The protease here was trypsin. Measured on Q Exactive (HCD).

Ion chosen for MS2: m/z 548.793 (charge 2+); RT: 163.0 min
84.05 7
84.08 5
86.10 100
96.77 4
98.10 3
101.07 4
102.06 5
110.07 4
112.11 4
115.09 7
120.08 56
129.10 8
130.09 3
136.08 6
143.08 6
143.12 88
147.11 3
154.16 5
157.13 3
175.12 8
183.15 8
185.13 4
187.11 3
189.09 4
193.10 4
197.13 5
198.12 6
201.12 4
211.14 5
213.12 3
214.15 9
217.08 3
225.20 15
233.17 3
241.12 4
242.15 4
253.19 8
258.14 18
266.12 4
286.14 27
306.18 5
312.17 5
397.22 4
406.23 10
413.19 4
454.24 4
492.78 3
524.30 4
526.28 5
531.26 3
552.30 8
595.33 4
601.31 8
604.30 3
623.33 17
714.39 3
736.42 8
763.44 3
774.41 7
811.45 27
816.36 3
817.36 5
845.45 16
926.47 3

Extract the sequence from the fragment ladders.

The precursor ion (m/z 548.793, charge 2+) has a neutral mass of 1095.571 Da.

y ladder, read from the C-terminal end, beginning with water plus a proton (19.018):
y(n) 397.22: +378.20 = unidentified residues
y(n) 454.24: +57.02 = G
y(n) 601.31: +147.07 = F
y(n) 714.39: +113.08 = L/I
y(n) 811.45: +97.06 = P
y(n) 926.47: +115.02 = D
Step from the final y ion to the whole peptide (MH+): 170.11 = L/I with the terminal +57.02

So far the sequence reads [+57.0215]-LDPLFG[378.20 Da], with masses in place of the unread parts. I and L are not distinguished.

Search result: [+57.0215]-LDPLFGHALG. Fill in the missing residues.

378.20 Da is HALG, whose residues add up to 378.202.
Total: 1095.571 Da calculated, 1095.571 Da from the precursor.

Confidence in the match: 0.85
What each peak is: {"86.10": "immonium L/I", "143.12": "a1", "120.08": "immonium F", "811.45": "y8", "286.14": "b2", "258.14": "a2", "623.33": "int(PLFGHA)", "406.23": "y8^2+", "183.15": "int(PL-CO)", "552.30": "int(PLFGH)", "601.31": "y6", "211.14": "int(PL)", "110.07": "immonium H", "454.24": "y5", "185.13": "int(AL)", "397.22": "y4", "242.15": "y3-H2O", "266.12": "int(GHA)", "413.19": "int(FGHA)", "157.13": "int(AL-CO)", "926.47": "y9", "714.39": "y7"}